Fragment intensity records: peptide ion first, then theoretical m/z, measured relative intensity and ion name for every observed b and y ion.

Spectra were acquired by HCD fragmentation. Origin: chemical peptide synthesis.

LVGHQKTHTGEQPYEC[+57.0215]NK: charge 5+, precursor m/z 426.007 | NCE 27
147.113 = 11 <y1>
213.160 = 15 <b2>
261.156 = 27 <y2>
396.876 = 29 <b11³⁺>
405.676 = 20 <y6²⁺>
421.186 = 47 <y3>
439.562 = 43 <b12³⁺>
550.229 = 100 <y4>
594.810 = 87 <b11²⁺>
658.839 = 76 <b12²⁺>
713.292 = 18 <y5>

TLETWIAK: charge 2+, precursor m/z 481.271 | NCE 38
147.113 = 100 <y1>
215.139 = 26 <b2>
218.150 = 21 <y2>
331.234 = 19 <y3>
618.361 = 12 <y5>
747.404 = 16 <y6>

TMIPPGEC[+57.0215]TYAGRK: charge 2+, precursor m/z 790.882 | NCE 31
147.113 = 1 <y1>
233.095 = 25 <b2>
346.180 = 3 <b3>
443.232 = 1 <b4>
569.769 = 12 <y10²⁺>
618.296 = 100 <y11²⁺>
674.838 = 3 <y12²⁺>
695.383 = 1 <y6>
855.414 = 2 <y7>
1041.478 = 2 <y9>
1138.531 = 11 <y10>
1235.584 = 27 <y11>
1348.668 = 1 <y12>

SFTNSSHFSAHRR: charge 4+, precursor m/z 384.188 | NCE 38
175.119 = 100 <y1>
304.163 = 11 <y7³⁺>
313.678 = 4 <y5²⁺>
387.212 = 28 <y6²⁺>
455.741 = 17 <y7²⁺>
499.257 = 5 <y8²⁺>
542.773 = 16 <y9²⁺>
599.795 = 14 <y10²⁺>
626.348 = 12 <y5>
650.319 = 5 <y11²⁺>
773.417 = 5 <y6>

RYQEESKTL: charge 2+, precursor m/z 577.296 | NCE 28
132.102 = 3 <y1>
233.150 = 50 <y2>
361.245 = 8 <y3>
448.230 = 5 <b3>
461.225 = 8 <b7²⁺>
511.749 = 66 <b8²⁺>
706.315 = 47 <b5>
793.348 = 68 <b6>
921.442 = 100 <b7>

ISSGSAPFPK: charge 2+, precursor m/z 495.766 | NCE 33
147.113 = 4 <y1>
201.123 = 26 <b2>
244.166 = 46 <y2>
391.234 = 3 <y3>
439.224 = 1 <y9²⁺>
488.287 = 47 <y4>
503.246 = 1 <b6>
559.324 = 11 <y5>
646.356 = 9 <y6>
703.377 = 27 <y7>
790.409 = 75 <y8>
877.441 = 100 <y9>

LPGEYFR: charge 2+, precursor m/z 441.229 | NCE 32
175.119 = 7 <y1>
211.144 = 3 <b2>
268.166 = 1 <b3>
322.187 = 3 <y2>
384.687 = 100 <y6²⁺>
397.208 = 1 <b4>
485.251 = 14 <y3>
614.293 = 13 <y4>
671.315 = 87 <y5>
768.367 = 36 <y6>

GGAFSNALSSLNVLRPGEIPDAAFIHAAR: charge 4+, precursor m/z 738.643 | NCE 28
115.050 = 2 <b2>
175.119 = 4 <y1>
186.087 = 37 <b3>
227.630 = 6 <y4²⁺>
246.156 = 3 <y2>
284.172 = 4 <y5²⁺>
317.193 = 10 <y3>
333.156 = 19 <b4>
357.706 = 10 <y6²⁺>
393.224 = 4 <y7²⁺>
420.188 = 26 <b5>
428.743 = 21 <y8²⁺>
454.252 = 29 <y4>
534.231 = 5 <b6>
534.783 = 90 <y10²⁺>
540.958 = 7 <y15³⁺>
567.336 = 18 <y5>
578.653 = 5 <y16³⁺>
591.325 = 7 <y11²⁺>
605.268 = 23 <b7>
611.676 = 3 <y17³⁺>
649.690 = 13 <y18³⁺>
687.385 = 13 <y19³⁺>
714.405 = 23 <y6>
716.396 = 35 <y20³⁺>
718.352 = 11 <b8>
732.883 = 33 <y14²⁺>
744.402 = 2 <b15²⁺>
745.406 = 100 <y21³⁺>
783.101 = 59 <y22³⁺>
785.442 = 10 <y7>
805.384 = 4 <b9>
806.780 = 23 <y23³⁺>
810.934 = 20 <y15²⁺>
844.794 = 10 <y24³⁺>
856.479 = 9 <y8>
867.476 = 34 <y16²⁺>
873.805 = 18 <y25³⁺>
885.960 = 3 <b18²⁺>
917.010 = 11 <y17²⁺>
922.828 = 2 <y26³⁺>
942.502 = 4 <b19²⁺>
971.506 = 7 <y9>
974.032 = 28 <y18²⁺>
1030.574 = 10 <y19²⁺>
1068.558 = 40 <y10>
1074.090 = 18 <y20²⁺>
1117.606 = 41 <y21²⁺>
1119.579 = 6 <b23²⁺>
1174.148 = 8 <y22²⁺>
1209.666 = 4 <y23²⁺>
1464.759 = 6 <y14>